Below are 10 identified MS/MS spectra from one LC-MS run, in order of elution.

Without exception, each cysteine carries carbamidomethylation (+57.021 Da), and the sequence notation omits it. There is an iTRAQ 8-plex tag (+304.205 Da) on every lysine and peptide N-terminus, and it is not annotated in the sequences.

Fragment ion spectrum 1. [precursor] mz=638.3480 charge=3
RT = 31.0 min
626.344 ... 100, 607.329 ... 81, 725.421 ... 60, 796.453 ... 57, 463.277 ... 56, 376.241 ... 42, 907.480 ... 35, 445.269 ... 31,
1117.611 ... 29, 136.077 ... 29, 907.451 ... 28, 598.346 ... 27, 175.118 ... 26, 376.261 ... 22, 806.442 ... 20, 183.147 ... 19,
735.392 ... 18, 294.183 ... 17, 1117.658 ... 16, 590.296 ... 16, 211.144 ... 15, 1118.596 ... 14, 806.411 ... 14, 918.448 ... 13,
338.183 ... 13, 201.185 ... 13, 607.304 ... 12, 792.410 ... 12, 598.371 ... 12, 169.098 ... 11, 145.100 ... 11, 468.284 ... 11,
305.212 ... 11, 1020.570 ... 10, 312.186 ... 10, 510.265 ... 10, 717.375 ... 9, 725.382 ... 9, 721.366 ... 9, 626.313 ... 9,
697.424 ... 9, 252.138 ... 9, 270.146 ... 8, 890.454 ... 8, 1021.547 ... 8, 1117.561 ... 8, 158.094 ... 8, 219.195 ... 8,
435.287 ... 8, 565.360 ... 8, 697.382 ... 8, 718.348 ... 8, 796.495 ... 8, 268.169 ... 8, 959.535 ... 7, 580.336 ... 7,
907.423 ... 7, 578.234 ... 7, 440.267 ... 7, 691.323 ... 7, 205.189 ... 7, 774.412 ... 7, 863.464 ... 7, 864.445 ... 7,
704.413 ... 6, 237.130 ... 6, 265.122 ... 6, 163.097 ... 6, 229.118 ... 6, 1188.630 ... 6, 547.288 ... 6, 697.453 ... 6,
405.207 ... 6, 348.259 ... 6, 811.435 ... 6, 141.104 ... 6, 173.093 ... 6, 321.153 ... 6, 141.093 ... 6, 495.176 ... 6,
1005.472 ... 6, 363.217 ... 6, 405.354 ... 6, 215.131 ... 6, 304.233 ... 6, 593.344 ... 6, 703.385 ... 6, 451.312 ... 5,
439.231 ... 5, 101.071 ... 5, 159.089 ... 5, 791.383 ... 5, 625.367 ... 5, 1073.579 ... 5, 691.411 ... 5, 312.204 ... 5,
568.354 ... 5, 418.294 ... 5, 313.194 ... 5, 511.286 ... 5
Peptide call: ASYVAPLTAQPATYR
Confidence in the match: 99%
Could also be: nothing close
Molecular formula: C80[13C]7H137N22[15N]O25 | Monoisotopic mass: 1912.0361 Da | Measured neutral mass: 1912.022 Da
Fragment ions: y(1) (175.118); y(2) (338.183); y(3) (439.231); y(4) (510.265); y(5) (607.329); y(6) (735.392); y(7) (806.411); y(8) (907.451); y(10) (1117.611); y(11) (1188.630); b(2) (463.277); b(3) (626.344); b(4) (725.421); b(5) (796.453); y(1)-NH3 (158.094); y(2)-NH3 (321.153); y(5)-NH3 (590.296); y(6)-H2O (717.375); y(6)-NH3 (718.348); y(8)-NH3 (890.454); b(2)-H2O (445.269); a(1) (348.259); a(2) (435.287); a(3) (598.346); internal AP-CO (141.104); internal AP (169.098); internal TA (173.093); internal PL-CO (183.147); internal PL (211.144); internal PAT (270.146); internal PLTAQ (511.286); Imm-Q (101.071); Imm-Y (136.077); cleaved tag (305.212)

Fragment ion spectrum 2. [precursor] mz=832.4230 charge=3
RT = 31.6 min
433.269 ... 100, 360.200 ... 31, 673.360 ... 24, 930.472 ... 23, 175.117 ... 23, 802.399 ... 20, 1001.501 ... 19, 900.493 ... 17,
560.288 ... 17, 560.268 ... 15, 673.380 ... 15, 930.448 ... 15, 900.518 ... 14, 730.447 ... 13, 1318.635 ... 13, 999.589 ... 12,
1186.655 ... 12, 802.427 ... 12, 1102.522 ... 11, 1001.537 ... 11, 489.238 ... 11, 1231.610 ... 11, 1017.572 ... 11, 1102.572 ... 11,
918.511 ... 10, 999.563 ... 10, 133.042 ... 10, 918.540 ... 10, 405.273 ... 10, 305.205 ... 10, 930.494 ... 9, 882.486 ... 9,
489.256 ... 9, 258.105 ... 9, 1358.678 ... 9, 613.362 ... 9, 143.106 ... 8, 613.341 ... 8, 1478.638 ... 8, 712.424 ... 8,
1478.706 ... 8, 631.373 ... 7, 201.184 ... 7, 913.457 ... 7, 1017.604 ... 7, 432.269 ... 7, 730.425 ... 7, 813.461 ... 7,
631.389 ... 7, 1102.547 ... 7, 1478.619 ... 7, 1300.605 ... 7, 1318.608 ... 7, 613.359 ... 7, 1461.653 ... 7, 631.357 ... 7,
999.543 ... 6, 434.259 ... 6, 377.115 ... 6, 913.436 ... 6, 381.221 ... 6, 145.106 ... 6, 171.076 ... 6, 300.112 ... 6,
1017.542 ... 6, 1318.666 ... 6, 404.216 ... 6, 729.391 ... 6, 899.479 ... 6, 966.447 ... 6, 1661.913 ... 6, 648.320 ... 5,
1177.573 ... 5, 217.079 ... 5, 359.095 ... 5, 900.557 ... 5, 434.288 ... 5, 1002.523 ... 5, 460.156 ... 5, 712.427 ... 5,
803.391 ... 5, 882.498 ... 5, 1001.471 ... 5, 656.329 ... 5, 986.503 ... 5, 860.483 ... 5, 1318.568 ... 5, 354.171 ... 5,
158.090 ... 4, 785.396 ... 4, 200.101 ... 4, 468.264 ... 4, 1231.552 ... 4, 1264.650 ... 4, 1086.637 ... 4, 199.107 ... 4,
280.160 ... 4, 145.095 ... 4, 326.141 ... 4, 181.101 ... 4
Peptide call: QPTVTSVCSETAQELAEGQR
Confidence in the match: 99%
Could also be: nothing close
Molecular formula: C95[13C]7H171N30[15N]O39S | Monoisotopic mass: 2494.2276 Da | Measured neutral mass: 2494.247 Da
Fragment ions: y(1) (175.117); y(3) (360.200); y(4) (489.238); y(5) (560.288); y(6) (673.360); y(7) (802.399); y(8) (930.472); y(9) (1001.501); y(10) (1102.547); y(11) (1231.610); y(12) (1318.635); y(13) (1478.638); b(1) (433.269); b(3) (631.373); b(4) (730.447); b(6) (918.511); b(7) (1017.572); b(9) (1264.650); y(1)-NH3 (158.090); y(6)-NH3 (656.329); y(8)-NH3 (913.436); y(12)-H2O (1300.605); y(13)-NH3 (1461.653); b(3)-H2O (613.362); b(4)-H2O (712.427); b(6)-H2O (900.518); b(7)-H2O (999.589); a(1) (405.273); internal PT (199.107); internal AQ (200.101); internal SE (217.079); internal CSE (377.115); Imm-C(cam) (133.042)

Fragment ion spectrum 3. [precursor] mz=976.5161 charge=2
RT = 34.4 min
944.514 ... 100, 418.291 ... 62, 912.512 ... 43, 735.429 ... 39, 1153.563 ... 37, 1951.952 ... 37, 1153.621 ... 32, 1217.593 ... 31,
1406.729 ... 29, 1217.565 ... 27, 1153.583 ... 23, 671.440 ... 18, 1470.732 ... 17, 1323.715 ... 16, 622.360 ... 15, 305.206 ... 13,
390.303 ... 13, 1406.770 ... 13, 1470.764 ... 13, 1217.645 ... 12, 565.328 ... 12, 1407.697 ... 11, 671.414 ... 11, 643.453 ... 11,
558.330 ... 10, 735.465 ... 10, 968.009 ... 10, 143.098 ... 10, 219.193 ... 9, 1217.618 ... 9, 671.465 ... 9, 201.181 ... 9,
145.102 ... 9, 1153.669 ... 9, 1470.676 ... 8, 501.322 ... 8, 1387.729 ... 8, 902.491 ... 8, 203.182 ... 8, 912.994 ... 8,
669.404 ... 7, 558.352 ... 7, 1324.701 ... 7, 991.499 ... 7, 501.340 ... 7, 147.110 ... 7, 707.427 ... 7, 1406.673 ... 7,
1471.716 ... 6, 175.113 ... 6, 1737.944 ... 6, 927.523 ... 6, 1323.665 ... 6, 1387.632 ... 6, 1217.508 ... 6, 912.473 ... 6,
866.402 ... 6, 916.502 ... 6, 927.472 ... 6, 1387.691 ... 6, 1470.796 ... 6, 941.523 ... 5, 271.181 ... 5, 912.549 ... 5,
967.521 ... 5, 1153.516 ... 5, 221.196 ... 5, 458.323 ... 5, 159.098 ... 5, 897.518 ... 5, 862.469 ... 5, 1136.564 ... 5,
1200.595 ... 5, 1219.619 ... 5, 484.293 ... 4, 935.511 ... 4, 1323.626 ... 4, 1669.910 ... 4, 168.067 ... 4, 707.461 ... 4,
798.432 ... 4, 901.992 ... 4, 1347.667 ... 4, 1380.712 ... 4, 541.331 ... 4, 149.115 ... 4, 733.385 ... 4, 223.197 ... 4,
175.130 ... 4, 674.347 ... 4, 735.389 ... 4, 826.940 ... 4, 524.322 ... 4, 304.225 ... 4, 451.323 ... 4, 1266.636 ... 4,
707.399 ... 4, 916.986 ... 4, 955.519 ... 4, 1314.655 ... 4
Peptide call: IM[Oxidation]GIPEEEQM[Oxidation]GLLR
Confidence in the match: 99%
Could also be: nothing close
Molecular formula: C76[13C]7H142N21[15N]O27S2 | Monoisotopic mass: 1951.0061 Da | Measured neutral mass: 1951.018 Da
Fragment ions: y(8) (991.499); y(10) (1217.593); y(12) (1387.691); b(1) (418.291); b(2) (565.328); b(3) (622.360); b(4) (735.429); b(8) (1219.619); b(9) (1347.667); y(2)-NH3 (271.181); y(6)-CH4SO (669.404); y(10)-CH4SO (1153.583); y(13)-CH4SO (1470.732); b(3)-CH4SO (558.352); b(4)-CH4SO (671.440); a(1) (390.303); p-CH4SO^2 (944.514); p-H2O^2 (967.521); p-NH3^2 (968.009)

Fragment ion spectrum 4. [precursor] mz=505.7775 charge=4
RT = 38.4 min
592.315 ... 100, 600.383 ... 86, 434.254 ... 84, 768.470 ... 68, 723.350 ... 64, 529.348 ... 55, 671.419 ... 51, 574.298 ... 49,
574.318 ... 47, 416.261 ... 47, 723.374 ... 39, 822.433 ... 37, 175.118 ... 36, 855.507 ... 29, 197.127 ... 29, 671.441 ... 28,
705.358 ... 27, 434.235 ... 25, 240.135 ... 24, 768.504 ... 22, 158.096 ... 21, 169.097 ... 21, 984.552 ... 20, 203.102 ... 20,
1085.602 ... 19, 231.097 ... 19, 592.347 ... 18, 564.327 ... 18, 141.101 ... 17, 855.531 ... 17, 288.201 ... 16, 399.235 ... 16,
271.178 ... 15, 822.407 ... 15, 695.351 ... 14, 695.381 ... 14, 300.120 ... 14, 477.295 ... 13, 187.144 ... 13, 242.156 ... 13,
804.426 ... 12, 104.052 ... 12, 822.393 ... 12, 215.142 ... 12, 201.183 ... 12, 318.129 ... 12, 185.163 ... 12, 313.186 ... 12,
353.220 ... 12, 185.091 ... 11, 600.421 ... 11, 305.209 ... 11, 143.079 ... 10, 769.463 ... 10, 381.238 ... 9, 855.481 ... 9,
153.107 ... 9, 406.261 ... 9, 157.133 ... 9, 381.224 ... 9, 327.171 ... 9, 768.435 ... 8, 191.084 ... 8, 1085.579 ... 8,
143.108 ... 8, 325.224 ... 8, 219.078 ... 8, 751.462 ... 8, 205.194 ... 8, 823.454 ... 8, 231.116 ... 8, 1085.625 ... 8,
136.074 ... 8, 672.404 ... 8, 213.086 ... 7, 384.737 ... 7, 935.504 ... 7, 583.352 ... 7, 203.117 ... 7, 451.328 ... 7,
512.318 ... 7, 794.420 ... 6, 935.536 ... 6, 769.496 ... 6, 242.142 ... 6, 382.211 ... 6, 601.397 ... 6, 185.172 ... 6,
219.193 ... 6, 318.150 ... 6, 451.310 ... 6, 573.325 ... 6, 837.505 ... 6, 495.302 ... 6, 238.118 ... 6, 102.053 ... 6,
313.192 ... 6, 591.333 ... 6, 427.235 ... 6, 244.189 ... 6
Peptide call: EASMVITESPAALQLR
Confidence in the match: 99%
Could also be: nothing close
Molecular formula: C80[13C]7H150N23[15N]O28S | Monoisotopic mass: 2019.0977 Da | Measured neutral mass: 2019.081 Da
Fragment ions: y(1) (175.118); y(2) (288.201); y(3) (416.261); y(4) (529.348); y(5) (600.383); y(6) (671.419); y(7) (768.470); y(7)^2 (384.737); y(8) (855.507); y(9) (984.552); y(10) (1085.602); b(1) (434.254); b(3) (592.315); b(4) (723.374); b(5) (822.433); b(6) (935.504); y(1)-NH3 (158.096); y(2)-NH3 (271.178); y(3)-NH3 (399.235); y(4)-NH3 (512.318); y(5)-NH3 (583.352); y(8)-H2O (837.505); y(11)-NH3^2 (591.333); b(3)-H2O (574.318); b(4)-H2O (705.358); b(5)-H2O (804.426); a(1) (406.261); a(2) (477.295); a(3) (564.327); internal PA-CO (141.101); internal PA (169.097); internal SP (185.091); internal SM-CO (191.084); internal TE-CO (203.102); internal TE-H2O (213.086); internal SM (219.078); internal TE (231.097); internal MV (231.116); internal PAA (240.135); internal TES-H2O (300.120); internal ALQ (313.186); internal TES (318.129); internal SMV (318.150); internal PAAL (353.220); Imm-E (102.053); Imm-M (104.052)

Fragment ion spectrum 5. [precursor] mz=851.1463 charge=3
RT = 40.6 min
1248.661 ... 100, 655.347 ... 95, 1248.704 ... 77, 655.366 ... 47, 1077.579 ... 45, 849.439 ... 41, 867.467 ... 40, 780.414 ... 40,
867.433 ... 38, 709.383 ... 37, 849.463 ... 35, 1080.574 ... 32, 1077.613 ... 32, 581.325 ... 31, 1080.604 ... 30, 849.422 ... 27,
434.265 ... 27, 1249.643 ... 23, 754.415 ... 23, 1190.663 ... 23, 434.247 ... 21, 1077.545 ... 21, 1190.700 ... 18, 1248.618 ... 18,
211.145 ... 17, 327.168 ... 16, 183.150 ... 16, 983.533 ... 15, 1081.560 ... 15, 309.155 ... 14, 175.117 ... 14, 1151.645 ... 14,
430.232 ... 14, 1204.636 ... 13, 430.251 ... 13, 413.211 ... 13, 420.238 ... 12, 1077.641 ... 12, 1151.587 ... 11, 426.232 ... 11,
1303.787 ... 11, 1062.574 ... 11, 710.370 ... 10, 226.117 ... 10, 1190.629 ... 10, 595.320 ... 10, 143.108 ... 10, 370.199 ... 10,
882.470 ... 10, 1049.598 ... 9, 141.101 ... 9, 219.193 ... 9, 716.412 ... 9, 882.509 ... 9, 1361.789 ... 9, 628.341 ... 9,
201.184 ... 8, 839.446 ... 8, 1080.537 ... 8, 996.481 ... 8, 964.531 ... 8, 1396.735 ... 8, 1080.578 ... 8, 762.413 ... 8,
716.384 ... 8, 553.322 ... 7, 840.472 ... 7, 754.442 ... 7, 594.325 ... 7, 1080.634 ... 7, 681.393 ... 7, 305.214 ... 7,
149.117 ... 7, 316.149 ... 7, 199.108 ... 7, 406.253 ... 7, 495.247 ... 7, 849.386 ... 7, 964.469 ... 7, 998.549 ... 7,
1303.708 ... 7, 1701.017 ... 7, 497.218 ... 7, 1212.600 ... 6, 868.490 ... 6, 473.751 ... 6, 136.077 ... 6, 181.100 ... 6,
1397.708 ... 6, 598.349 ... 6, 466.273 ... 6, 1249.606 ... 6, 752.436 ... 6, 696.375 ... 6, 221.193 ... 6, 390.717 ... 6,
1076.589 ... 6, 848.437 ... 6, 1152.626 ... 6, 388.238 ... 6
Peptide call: EFQASPLLLPAPTQVPQPTGR
Confidence in the match: 99%
Could also be: nothing close
Molecular formula: C109[13C]7H187N30[15N]O33 | Monoisotopic mass: 2550.4113 Da | Measured neutral mass: 2550.417 Da
Fragment ions: y(1) (175.117); y(4) (430.232); y(6) (655.347); y(7) (754.415); y(8) (882.470); y(9) (983.533); y(10) (1080.578); y(11) (1151.587); y(12) (1248.661); y(13)^2 (681.393); b(1) (434.247); b(2) (581.325); b(3) (709.383); b(4) (780.414); b(5) (867.467); b(7) (1077.579); b(8) (1190.663); y(4)-NH3 (413.211); y(10)-H2O (1062.574); b(4)-H2O (762.413); b(5)-H2O (849.439); a(1) (406.253); a(2) (553.322); a(5) (839.446); internal PTQV (426.232); internal PAPTQV (594.325)

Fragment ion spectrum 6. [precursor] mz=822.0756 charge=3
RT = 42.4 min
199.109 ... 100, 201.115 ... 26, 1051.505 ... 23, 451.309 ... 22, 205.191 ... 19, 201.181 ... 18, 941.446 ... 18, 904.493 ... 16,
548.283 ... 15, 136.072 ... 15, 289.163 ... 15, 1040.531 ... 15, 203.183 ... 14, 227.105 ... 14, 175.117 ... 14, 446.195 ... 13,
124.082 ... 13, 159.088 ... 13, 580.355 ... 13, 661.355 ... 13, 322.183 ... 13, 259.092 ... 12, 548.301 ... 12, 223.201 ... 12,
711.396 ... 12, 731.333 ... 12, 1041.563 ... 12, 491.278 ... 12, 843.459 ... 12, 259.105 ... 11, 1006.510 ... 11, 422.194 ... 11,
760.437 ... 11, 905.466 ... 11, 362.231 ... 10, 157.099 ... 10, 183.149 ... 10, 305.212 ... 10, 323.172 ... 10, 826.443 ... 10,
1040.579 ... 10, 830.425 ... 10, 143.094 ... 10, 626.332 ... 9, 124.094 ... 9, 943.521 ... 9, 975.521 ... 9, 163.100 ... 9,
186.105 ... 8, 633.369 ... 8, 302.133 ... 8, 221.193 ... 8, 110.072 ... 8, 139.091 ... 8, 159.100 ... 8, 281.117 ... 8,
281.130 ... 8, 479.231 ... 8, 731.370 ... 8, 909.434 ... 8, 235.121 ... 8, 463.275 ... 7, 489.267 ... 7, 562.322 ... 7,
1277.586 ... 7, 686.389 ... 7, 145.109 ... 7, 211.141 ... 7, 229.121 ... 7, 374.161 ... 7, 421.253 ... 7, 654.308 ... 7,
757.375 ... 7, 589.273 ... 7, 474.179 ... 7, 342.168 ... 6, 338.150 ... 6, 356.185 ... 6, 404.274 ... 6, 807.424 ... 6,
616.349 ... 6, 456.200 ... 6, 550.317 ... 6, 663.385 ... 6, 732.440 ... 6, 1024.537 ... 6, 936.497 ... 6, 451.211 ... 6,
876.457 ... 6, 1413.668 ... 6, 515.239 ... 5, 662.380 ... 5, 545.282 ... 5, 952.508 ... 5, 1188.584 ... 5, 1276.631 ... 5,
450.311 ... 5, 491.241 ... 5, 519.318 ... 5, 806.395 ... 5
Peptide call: GPGTSAEFPEFPLVNVNDNR
Confidence in the match: 90%
Could also be: nothing close
Molecular formula: C102[13C]7H166N29[15N]O35 | Monoisotopic mass: 2463.2337 Da | Measured neutral mass: 2463.205 Da
Fragment ions: y(1) (175.117); y(2) (289.163); y(6) (731.333); y(7) (830.425); y(9) (1040.531); b(1) (362.231); b(8) (1051.505); b(5)-H2O (686.389); cleaved tag (305.212)

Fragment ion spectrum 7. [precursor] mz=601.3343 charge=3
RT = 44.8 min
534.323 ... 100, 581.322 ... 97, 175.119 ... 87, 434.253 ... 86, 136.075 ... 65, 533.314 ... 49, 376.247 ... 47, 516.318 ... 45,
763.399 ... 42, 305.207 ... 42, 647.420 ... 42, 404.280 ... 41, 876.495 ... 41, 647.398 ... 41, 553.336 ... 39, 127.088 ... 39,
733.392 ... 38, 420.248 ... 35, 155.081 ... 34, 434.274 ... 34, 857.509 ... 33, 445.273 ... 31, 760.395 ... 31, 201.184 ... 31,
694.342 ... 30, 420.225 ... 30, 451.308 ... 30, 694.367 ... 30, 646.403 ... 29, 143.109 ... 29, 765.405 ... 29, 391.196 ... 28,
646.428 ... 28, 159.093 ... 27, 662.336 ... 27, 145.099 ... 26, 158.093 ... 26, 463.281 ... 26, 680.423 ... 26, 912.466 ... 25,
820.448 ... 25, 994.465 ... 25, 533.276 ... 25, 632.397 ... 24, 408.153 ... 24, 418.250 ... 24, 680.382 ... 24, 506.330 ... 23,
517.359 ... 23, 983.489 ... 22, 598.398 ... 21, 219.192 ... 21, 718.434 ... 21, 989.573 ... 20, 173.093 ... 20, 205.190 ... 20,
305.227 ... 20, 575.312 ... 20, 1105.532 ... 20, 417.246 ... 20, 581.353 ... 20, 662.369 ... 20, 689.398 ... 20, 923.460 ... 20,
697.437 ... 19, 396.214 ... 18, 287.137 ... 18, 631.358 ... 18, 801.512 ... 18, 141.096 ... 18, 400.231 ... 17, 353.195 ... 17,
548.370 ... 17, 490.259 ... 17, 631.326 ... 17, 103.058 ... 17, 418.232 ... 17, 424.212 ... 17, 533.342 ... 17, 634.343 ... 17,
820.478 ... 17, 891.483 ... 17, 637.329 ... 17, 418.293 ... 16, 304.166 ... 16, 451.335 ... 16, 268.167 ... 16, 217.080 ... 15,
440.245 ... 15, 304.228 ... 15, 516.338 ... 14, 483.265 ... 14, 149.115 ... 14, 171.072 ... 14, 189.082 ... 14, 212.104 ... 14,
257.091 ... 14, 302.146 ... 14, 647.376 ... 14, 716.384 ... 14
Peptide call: VLNGMAFAGFVSER
Confidence in the match: 90%
Could also be: nothing close
Molecular formula: C74[13C]7H128N21[15N]O22S | Monoisotopic mass: 1800.9499 Da | Measured neutral mass: 1800.981 Da
Fragment ions: y(1) (175.119); y(2) (304.166); y(3) (391.196); y(4) (490.259); y(5) (637.329); y(6) (694.342); y(8) (912.466); y(9) (983.489); b(1) (404.280); b(2) (517.359); y(1)-NH3 (158.093); y(2)-NH3 (287.137)

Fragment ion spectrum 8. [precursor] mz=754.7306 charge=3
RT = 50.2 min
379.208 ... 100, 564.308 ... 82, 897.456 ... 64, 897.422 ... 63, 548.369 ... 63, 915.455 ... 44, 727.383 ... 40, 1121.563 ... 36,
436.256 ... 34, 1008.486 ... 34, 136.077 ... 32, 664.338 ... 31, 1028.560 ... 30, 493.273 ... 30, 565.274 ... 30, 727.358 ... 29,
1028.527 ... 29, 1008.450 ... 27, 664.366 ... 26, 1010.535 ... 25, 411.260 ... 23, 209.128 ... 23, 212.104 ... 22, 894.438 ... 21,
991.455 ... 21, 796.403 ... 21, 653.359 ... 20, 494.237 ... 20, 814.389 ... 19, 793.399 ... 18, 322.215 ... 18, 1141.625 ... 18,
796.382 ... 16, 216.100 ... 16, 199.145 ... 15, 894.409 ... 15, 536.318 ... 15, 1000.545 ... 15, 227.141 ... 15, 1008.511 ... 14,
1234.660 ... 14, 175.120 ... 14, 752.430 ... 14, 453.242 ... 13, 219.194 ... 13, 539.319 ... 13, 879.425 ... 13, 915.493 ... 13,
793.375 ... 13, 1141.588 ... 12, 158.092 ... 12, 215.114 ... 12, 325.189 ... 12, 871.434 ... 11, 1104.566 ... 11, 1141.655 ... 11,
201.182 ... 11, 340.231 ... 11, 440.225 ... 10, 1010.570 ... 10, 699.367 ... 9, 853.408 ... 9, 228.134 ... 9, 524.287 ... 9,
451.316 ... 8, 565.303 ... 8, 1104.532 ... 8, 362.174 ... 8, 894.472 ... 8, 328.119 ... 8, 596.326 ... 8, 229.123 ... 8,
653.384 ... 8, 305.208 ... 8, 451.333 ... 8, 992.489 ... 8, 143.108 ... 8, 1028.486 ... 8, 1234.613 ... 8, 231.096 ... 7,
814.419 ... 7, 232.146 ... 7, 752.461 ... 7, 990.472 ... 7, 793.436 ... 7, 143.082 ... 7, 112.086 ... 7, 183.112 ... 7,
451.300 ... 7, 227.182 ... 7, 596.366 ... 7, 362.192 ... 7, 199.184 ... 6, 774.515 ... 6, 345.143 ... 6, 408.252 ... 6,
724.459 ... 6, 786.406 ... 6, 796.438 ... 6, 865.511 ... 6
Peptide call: MGAYSTLLINTEVADFGR
Confidence in the match: 99%
Could also be: nothing close
Molecular formula: C93[13C]7H160N25[15N]O31S | Monoisotopic mass: 2261.1669 Da | Measured neutral mass: 2261.170 Da
Fragment ions: y(1) (175.120); y(3) (379.208); y(4) (494.237); y(5) (565.274); y(6) (664.338); y(7) (793.375); y(8) (894.438); y(9) (1008.486); y(10) (1121.563); y(11) (1234.660); b(1) (436.256); b(2) (493.273); b(3) (564.308); b(4) (727.383); b(5) (814.419); b(6) (915.455); b(7) (1028.527); b(8) (1141.625); y(1)-NH3 (158.092); y(2)-NH3 (215.114); y(9)-H2O (990.472); y(9)-NH3 (991.455); y(10)-NH3 (1104.532); b(5)-H2O (796.403); b(6)-H2O (897.456); b(7)-H2O (1010.535); a(1) (408.252); a(3) (536.318); a(7) (1000.545); internal NT (216.100); internal IN (228.134); internal TE (231.096); internal NTE (345.143); Imm-R-NH3 (112.086); Imm-Y (136.077)

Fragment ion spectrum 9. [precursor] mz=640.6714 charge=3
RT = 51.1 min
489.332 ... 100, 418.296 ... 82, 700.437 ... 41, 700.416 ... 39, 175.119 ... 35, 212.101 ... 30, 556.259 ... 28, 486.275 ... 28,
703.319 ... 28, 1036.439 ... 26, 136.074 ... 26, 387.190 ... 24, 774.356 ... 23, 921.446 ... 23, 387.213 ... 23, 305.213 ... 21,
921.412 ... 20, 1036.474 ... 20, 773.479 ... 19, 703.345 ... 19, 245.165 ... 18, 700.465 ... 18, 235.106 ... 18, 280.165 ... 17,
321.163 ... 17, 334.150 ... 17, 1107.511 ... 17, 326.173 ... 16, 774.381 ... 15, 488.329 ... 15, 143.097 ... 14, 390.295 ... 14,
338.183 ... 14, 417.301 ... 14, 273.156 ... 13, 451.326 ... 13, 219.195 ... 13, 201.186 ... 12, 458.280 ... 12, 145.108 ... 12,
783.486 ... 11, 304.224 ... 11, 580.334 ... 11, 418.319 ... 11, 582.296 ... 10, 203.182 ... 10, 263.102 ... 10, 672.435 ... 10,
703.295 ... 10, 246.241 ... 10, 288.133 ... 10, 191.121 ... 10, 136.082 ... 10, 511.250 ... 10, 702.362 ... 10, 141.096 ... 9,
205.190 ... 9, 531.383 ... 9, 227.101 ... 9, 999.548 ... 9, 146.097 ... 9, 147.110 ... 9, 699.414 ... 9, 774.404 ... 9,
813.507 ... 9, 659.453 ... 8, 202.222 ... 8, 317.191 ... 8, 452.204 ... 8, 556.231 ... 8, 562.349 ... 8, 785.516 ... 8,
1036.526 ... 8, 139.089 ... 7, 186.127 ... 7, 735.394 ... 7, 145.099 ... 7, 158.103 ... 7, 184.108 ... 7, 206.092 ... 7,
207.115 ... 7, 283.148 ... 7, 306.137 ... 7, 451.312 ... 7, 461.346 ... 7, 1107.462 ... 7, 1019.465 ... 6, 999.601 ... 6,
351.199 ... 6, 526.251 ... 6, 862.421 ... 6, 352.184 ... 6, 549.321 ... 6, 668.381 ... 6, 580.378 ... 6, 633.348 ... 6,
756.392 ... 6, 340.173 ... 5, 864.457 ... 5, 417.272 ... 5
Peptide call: IAPNLADFAFSMYR
Confidence in the match: 99%
Could also be: nothing close
Molecular formula: C82[13C]7H134N21[15N]O23S | Monoisotopic mass: 1918.9918 Da | Measured neutral mass: 1918.992 Da
Fragment ions: y(1) (175.119); y(2) (338.183); y(4) (556.259); y(5) (703.319); y(6) (774.356); y(7) (921.412); y(8) (1036.439); y(9) (1107.511); b(1) (418.296); b(2) (489.332); b(4) (700.437); b(5) (813.507); y(3)-NH3 (452.204); a(1) (390.295); a(2) (461.346); a(4) (672.435); a(5) (785.516); internal PNLAD (511.250); Imm-Y (136.074); cleaved tag (305.213)

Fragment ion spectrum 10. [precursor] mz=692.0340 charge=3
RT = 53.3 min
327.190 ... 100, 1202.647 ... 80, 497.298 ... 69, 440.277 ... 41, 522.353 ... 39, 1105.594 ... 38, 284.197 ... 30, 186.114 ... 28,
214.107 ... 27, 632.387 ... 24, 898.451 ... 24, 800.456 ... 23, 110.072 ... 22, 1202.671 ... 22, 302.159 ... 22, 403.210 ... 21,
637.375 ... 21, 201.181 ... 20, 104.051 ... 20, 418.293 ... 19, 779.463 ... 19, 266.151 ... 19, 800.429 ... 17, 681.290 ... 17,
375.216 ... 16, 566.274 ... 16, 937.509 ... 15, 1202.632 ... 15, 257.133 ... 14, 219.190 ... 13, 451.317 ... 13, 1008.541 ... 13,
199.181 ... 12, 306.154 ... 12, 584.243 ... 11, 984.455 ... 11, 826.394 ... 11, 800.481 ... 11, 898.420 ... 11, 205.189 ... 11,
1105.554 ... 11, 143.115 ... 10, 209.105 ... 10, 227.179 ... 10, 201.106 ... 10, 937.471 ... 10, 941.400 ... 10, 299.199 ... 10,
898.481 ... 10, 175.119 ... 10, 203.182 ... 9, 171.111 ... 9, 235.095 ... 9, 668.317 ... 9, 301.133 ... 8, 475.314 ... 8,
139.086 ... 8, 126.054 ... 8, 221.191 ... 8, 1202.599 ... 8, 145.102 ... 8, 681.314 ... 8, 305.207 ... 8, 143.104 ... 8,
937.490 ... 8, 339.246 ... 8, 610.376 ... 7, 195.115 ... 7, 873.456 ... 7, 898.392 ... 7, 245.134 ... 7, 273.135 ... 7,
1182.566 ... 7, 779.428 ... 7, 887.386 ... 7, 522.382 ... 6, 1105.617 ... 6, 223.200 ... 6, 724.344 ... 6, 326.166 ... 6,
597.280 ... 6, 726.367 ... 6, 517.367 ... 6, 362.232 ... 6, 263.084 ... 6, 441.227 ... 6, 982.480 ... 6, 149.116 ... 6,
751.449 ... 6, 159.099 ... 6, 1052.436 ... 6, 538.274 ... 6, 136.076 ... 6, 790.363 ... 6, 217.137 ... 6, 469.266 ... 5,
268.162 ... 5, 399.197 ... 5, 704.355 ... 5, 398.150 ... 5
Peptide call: LVDFILQDGTASGFMR
Confidence in the match: 90%
Could also be: nothing close
Molecular formula: C86[13C]7H148N23[15N]O27S | Monoisotopic mass: 2073.0872 Da | Measured neutral mass: 2073.080 Da
Fragment ions: y(1) (175.119); y(2) (306.154); y(5) (597.280); y(6) (668.317); y(8) (826.394); y(9) (941.400); y(11) (1182.566); b(1) (418.293); b(2) (517.367); b(3) (632.387); b(4) (779.463); y(10)-NH3 (1052.436); Imm-M (104.051)

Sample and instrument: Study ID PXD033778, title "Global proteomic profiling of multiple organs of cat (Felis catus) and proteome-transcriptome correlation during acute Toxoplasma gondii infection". In terms of species, the sample is from Felis catus. Recorded for this sample: time: 7 days post-infection. The sample was digested using trypsin. Instrument for these spectra: TripleTOF 5600.